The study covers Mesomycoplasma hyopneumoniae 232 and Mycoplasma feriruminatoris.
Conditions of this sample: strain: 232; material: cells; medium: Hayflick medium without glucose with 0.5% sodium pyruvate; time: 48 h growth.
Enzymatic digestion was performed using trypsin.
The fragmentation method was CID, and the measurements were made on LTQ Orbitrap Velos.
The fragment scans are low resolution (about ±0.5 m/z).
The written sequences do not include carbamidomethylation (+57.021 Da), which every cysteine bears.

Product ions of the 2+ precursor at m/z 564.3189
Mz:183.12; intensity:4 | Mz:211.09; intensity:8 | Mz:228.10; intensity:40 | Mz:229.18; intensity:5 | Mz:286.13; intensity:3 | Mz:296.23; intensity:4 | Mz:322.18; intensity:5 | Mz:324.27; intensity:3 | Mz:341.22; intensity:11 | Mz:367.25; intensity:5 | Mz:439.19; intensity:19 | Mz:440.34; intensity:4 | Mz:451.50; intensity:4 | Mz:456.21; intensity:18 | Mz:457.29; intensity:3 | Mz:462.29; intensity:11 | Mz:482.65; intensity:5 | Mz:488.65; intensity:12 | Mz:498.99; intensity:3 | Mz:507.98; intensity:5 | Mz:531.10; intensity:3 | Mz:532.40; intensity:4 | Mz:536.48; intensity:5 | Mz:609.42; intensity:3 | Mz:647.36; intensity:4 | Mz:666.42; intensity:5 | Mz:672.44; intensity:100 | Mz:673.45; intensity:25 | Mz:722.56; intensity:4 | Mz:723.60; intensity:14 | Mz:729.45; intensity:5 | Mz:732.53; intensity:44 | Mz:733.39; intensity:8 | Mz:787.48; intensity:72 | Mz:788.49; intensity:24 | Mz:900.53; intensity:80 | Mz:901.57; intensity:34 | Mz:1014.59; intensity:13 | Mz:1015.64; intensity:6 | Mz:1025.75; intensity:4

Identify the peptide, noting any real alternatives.
INIDPISLDK (prob. 99%)

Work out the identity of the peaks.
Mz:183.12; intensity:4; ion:n/a | Mz:211.09; intensity:8; ion:b2-NH3 | Mz:228.10; intensity:40; ion:b2 | Mz:229.18; intensity:5; ion:n/a | Mz:286.13; intensity:3; ion:n/a | Mz:296.23; intensity:4; ion:n/a | Mz:322.18; intensity:5; ion:n/a | Mz:324.27; intensity:3; ion:b3-NH3 | Mz:341.22; intensity:11; ion:b3 | Mz:367.25; intensity:5; ion:n/a | Mz:439.19; intensity:19; ion:b4-NH3 | Mz:440.34; intensity:4; ion:b4-NH3+i | Mz:451.50; intensity:4; ion:n/a | Mz:456.21; intensity:18; ion:b4 | Mz:457.29; intensity:3; ion:b4+i | Mz:462.29; intensity:11; ion:y4 | Mz:482.65; intensity:5; ion:n/a | Mz:488.65; intensity:12; ion:n/a | Mz:498.99; intensity:3; ion:n/a | Mz:507.98; intensity:5; ion:y9²⁺ | Mz:531.10; intensity:3; ion:n/a | Mz:532.40; intensity:4; ion:n/a | Mz:536.48; intensity:5; ion:n/a | Mz:609.42; intensity:3; ion:n/a | Mz:647.36; intensity:4; ion:n/a | Mz:666.42; intensity:5; ion:b6 | Mz:672.44; intensity:100; ion:y6 | Mz:673.45; intensity:25; ion:y6+i | Mz:722.56; intensity:4; ion:n/a | Mz:723.60; intensity:14; ion:n/a | Mz:729.45; intensity:5; ion:n/a | Mz:732.53; intensity:44; ion:n/a | Mz:733.39; intensity:8; ion:n/a | Mz:787.48; intensity:72; ion:y7 | Mz:788.49; intensity:24; ion:y7+i | Mz:900.53; intensity:80; ion:y8 | Mz:901.57; intensity:34; ion:y8+i | Mz:1014.59; intensity:13; ion:y9 | Mz:1015.64; intensity:6; ion:y9+i | Mz:1025.75; intensity:4; ion:n/a

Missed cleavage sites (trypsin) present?
There are none.

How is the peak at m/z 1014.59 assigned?
The signal at m/z 1014.59 is annotated y9: the last 9 residues (NIDPISLDK), charge 1+.

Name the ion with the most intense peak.
The m/z 672.44 peak is y6, meaning the last 6 residues (PISLDK), charge 1+.